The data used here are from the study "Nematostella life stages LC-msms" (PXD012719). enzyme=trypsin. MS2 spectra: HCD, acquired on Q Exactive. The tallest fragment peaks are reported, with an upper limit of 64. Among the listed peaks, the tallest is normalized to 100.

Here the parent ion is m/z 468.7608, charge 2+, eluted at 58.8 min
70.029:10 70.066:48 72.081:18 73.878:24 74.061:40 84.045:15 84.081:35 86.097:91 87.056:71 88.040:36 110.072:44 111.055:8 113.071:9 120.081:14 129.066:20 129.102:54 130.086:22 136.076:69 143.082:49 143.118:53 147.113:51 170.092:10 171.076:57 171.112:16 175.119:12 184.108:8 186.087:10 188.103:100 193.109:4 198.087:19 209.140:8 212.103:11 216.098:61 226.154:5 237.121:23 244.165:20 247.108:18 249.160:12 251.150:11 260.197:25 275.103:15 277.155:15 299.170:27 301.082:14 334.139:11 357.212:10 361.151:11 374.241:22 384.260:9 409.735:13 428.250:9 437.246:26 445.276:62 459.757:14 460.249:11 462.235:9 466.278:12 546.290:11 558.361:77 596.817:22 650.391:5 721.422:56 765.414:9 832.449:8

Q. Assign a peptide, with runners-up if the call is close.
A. NTYLANLK
Confidence: 99%

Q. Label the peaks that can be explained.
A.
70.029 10 unassigned
70.066 48 unassigned
72.081 18 unassigned
73.878 24 unassigned
74.061 40 immonium T
84.045 15 unassigned
84.081 35 immonium K-NH3
86.097 91 immonium L/I
87.056 71 a1
88.040 36 unassigned
110.072 44 unassigned
111.055 8 unassigned
113.071 9 unassigned
120.081 14 unassigned
129.066 20 unassigned
129.102 54 y1-H2O
130.086 22 y1-NH3
136.076 69 immonium Y
143.082 49 unassigned
143.118 53 unassigned
147.113 51 y1
170.092 10 unassigned
171.076 57 unassigned
171.112 16 unassigned
175.119 12 unassigned
184.108 8 unassigned
186.087 10 int. AN
188.103 100 a2
193.109 4 unassigned
198.087 19 b2-H2O
209.140 8 unassigned
212.103 11 unassigned
216.098 61 b2
226.154 5 unassigned
237.121 23 unassigned
244.165 20 unassigned
247.108 18 unassigned
249.160 12 int. YL-CO
251.150 11 unassigned
260.197 25 y2
275.103 15 unassigned
277.155 15 int. YL
299.170 27 int. LAN
301.082 14 unassigned
334.139 11 unassigned
357.212 10 y3-NH3
361.151 11 b3-H2O
374.241 22 y3
384.260 9 unassigned
409.735 13 unassigned
428.250 9 y4-NH3
437.246 26 unassigned
445.276 62 y4
459.757 14 precursor-H2O++
460.249 11 precursor-NH3++
462.235 9 int. YLAN
466.278 12 unassigned
546.290 11 unassigned
558.361 77 y5
596.817 22 unassigned
650.391 5 unassigned
721.422 56 y6
765.414 9 unassigned
832.449 8 unassigned

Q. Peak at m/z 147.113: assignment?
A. That peak, m/z 147.113, is y1: the last residue (K), charge 1+.

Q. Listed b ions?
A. b2.